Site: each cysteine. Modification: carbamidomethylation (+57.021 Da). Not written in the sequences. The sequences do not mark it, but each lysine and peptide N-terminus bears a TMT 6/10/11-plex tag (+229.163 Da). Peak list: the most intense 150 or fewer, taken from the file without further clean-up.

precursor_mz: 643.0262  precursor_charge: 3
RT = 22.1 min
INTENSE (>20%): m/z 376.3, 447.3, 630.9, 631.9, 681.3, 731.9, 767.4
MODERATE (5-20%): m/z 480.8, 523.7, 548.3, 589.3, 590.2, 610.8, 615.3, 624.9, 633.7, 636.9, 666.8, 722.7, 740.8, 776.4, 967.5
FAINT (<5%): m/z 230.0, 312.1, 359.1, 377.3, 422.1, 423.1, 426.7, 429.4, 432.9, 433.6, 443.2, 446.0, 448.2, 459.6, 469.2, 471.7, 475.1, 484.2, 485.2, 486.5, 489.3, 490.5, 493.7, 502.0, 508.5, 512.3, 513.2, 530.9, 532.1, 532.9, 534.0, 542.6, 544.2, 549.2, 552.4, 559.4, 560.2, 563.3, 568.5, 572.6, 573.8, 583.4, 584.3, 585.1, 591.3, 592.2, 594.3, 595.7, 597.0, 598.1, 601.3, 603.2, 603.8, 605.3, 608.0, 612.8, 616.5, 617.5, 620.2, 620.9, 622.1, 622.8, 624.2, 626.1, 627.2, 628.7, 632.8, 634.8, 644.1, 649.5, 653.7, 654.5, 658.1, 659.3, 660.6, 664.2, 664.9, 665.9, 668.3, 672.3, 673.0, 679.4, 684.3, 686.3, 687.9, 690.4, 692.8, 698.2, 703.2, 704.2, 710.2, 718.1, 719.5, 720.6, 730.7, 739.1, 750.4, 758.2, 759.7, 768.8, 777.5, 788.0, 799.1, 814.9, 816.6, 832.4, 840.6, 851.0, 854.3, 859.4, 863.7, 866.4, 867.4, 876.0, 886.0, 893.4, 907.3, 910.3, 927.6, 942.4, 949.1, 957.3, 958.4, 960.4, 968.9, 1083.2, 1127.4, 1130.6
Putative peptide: M[Oxidation]ASPAYTPLTTTAK
How sure: confident
Modified residues: oxidation on M1; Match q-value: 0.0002; From protein: Liprin-beta-2 (Ppfibp2, O35711); Residues: 803-816; Organism: Mus musculus; Precursor neutral mass: 1926.057 Da
Identified fragments:
376.3	y1
377.3	y1 isotope
447.3	y2
480.8	y7^2+
484.2	b7^2+
523.7	b8-H2O^2+
532.9	b8^2+
548.3	y3
549.2	y3 isotope
589.3	b9^2+
630.9	b10-H2O^2+
636.9	prec-H2O^3+
681.3	b11-H2O^2+
690.4	b11^2+
703.2	b5
740.8	b12^2+ or y12^2+
750.4	y5
776.4	b13^2+ or y13^2+
866.4	b6
867.4	b6 isotope
967.5	b7

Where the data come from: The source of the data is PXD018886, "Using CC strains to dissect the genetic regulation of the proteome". The sample was obtained from Mus musculus. The digesting enzyme was trypsin. Precursors were fragmented using CID; instrument: Orbitrap Fusion Lumos. Fragments were measured at unit resolution, so match them within 0.5 m/z.